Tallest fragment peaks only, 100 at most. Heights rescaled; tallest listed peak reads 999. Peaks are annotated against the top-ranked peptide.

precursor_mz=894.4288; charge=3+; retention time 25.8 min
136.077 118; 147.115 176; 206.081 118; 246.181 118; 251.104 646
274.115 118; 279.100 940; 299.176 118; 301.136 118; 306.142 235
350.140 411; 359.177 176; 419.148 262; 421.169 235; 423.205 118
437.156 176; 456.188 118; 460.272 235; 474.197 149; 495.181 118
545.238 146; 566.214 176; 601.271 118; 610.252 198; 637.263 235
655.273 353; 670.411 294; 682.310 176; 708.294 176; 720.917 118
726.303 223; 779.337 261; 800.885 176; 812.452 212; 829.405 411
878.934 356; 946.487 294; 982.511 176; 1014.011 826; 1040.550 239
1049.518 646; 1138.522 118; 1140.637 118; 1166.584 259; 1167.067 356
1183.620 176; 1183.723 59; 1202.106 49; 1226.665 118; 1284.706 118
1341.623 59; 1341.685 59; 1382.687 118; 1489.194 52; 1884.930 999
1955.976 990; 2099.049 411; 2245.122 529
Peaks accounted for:
Imm-Y	136.077
y1	147.115
y2	246.181
a2	251.104
b2	279.100
b3	350.140
b4-H2O	419.148
y4	460.272
b5-H2O	566.214
b6-H2O	637.263
b6	655.273
y6	670.411
b7-H2O	708.294
b7	726.303
b8-H2O	779.337
y15^2+	800.885
y16^2+	829.405
y17^2+	878.934
y21^2+	1014.011
y22^2+	1049.518
y24^2+	1166.584
y11	1183.620
y25^2+	1202.106
y19	1884.930
y20	1955.976
y23	2245.122
Peptide: DYASFAAAGAVGC[+57.0215]GVTHGAM[+15.9949]TPIDVVK, almost certain
Modified residues: carbamidomethylation on C13 and oxidation on M20; Chemical formula: C116H181N31O38S2; Monoisotopic mass: 2680.2625 Da; Precursor mass error: +0.8 ppm; Explained intensity: 67%

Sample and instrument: Sample conditions: organism: Schwanniomyces etchellsii; strain: CECT 11406; material: yeast cells. The digest was prepared with trypsin. Data were collected on TripleTOF 6600+.